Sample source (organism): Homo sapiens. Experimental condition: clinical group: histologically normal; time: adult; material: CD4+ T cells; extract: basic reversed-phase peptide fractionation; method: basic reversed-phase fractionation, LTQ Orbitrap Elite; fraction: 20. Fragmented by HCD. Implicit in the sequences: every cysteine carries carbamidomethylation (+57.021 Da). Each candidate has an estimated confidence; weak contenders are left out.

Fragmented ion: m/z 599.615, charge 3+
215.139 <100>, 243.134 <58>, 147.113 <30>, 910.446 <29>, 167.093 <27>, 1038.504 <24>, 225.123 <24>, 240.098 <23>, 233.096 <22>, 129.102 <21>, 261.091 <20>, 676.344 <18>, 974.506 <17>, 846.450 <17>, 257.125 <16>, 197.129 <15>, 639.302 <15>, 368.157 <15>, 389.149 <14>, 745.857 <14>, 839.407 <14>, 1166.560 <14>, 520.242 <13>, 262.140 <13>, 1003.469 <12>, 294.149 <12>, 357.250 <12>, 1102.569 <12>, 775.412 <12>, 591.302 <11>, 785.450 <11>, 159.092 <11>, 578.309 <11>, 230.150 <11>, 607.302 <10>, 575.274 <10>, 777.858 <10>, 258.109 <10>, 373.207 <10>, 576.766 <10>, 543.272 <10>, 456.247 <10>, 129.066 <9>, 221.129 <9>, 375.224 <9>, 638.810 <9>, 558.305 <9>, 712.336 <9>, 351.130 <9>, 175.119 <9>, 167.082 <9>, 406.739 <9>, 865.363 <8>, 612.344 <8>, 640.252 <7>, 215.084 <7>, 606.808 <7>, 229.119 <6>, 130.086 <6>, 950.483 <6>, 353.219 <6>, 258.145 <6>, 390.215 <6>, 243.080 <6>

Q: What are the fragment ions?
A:
y1-H2O 129.102
y1-NH3 130.086
y1 147.113
a2 215.139
b2-H2O 225.123
y2-CH4SO 230.150
internal-EM-CO 233.096
internal-EQ-H2O 240.098
internal-EM-H2O 243.080
b2 243.134
internal-QQ 257.125
internal-EQ 258.109
internal-EM 261.091
y2 294.149
internal-MEQ 389.149
y4-CH4SO 456.247
y4 520.242
y9-NH3^2 575.274
y5-CH4SO 612.344
y10-H2O^2 638.810
b10^2 639.302
y5 676.344
y11^2 712.336
y12-CH4SO^2 745.857
y6-CH4SO 775.412
y12^2 777.858
y6 839.407
y7-CH4SO 846.450
y7 910.446
y8-CH4SO 974.506
y8 1038.504
y9-CH4SO 1102.569
y9 1166.560

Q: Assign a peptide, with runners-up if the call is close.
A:
* LEMEQQQAYRPEM[+15.9949]K: 99%

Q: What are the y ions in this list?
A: y1, y2, y4, y5, y6, y7, y8, y9, y11 and y12.

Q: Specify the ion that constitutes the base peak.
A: m/z 215.139 corresponds to a2, i.e. the first 2 residues (LE), charge 1+, minus CO.

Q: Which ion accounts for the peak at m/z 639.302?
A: Ion b10^2 is the peak at m/z 639.302: the first 10 residues (LEMEQQQAYR), charge 2+.